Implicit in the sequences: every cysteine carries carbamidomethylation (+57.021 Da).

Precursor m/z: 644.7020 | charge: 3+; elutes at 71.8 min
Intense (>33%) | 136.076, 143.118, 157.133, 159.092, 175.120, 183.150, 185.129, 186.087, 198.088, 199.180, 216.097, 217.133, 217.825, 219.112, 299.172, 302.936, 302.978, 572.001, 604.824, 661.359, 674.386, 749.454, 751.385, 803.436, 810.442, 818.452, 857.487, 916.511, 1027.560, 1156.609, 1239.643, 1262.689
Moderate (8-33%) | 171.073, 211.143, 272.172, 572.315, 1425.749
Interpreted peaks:
175.120 → y1 +R
674.386 → y6
803.436 → y7 +E
916.511 → y8 +L
857.487 → y15 2+
572.001 → y15 3+
219.112 → b2 +FA
661.359 → b6
Proposed sequence: FAIETVKNLLESLKGNR
Certainty: 90%
Modified residues: none; Formula: C86H146N24O26; Explained intensity: 20%; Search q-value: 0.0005; From protein: Poly(A) RNA polymerase, mitochondrial (MTPAP, Q9NVV4); Residues: 549-565; Species: Homo sapiens

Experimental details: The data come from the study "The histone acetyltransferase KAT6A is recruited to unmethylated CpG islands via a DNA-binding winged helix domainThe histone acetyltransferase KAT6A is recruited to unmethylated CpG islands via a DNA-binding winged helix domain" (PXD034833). Species: Homo sapiens. The sample: strain: HEK293; material: cells; extract: FLAG immunoprecipitation. Proteins were cut into peptides with trypsin. The instrument was Q Exactive HF, and the fragmentation method was HCD.